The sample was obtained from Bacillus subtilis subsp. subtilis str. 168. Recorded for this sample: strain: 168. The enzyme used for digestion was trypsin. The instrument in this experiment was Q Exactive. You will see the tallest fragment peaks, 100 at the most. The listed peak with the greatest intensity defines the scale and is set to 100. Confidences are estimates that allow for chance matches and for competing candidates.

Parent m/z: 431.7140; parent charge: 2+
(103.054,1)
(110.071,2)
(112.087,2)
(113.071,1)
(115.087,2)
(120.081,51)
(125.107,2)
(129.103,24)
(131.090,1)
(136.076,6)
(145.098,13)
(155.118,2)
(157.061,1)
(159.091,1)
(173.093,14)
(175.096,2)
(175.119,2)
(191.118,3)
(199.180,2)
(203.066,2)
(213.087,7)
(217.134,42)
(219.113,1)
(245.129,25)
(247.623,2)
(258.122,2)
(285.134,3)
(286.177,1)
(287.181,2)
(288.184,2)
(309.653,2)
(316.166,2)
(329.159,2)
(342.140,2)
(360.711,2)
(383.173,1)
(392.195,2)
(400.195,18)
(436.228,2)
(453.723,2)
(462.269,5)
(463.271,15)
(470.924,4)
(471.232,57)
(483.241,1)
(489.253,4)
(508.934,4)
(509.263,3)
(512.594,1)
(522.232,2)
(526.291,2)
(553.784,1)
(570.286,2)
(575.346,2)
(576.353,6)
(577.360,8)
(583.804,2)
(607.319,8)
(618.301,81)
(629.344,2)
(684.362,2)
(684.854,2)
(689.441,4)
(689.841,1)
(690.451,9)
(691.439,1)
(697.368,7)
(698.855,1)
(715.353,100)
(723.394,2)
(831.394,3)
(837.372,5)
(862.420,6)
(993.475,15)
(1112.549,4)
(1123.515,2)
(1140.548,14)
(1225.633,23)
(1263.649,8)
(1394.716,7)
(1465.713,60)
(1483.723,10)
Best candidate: FPFAAN(-nh3)GR
Confidence: moderate, 70%
Neutral mass: 861.413 Da
Peaks accounted for:
112.087  imm(R-NH3)
120.081  imm(F)
175.119  y1
191.118  internal FA-CO
217.134  a2
219.113  internal FA
245.129  b2
309.653  y6(2+)
316.166  internal PFA
329.159  y3
392.195  b3
400.195  y4
471.232  y5
618.301  y6
715.353  y7
862.420  parent